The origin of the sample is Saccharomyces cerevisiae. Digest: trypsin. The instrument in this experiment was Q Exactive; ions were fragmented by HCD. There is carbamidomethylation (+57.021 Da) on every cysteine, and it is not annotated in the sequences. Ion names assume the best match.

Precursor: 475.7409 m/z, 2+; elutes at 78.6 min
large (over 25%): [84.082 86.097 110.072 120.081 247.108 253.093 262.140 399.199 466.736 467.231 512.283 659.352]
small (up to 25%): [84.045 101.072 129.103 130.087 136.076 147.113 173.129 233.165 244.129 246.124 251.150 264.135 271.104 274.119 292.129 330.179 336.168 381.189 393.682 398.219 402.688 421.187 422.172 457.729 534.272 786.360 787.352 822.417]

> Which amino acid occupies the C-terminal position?
It is lysine (K).

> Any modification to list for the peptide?
Modifications to report: none.

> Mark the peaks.
147.11 = y1, 262.14 = y2, 399.20 = y3, 512.28 = y4, 659.35 = y5, 330.18 = y5++, 822.42 = y6, 292.13 = b2, 402.69 = b6++, 129.10 = y1-H2O, 130.09 = y1-NH3, 244.13 = y2-H2O, 381.19 = y3-H2O, 274.12 = b2-H2O, 421.19 = b3-H2O, 422.17 = b3-NH3, 534.27 = b4-H2O, 336.17 = b5-H2O++, 786.36 = b6-H2O, 393.68 = b6-H2O++, 101.07 = a1, 264.14 = a2, 466.74 = prec-H2O++, 467.23 = prec-NH3++, 251.15 = int(IH), 253.09 = int(HD), 398.22 = int(FIH), 84.05 = immonium Q-NH3, 84.08 = immonium K-NH3, 86.10 = immonium L/I, 110.07 = immonium H, 120.08 = immonium F, 136.08 = immonium Y

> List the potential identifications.
QYFIHDK
Posterior probability: 0.99

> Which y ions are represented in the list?
y1, y2, y3, y4, y5 and y6.

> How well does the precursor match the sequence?
Calc. m/z 475.7402, error +1.6 ppm.

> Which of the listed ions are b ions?
b2 and b6.

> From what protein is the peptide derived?
5'-3' exoribonuclease 1 (XRN1, P22147), residues 148 to 154.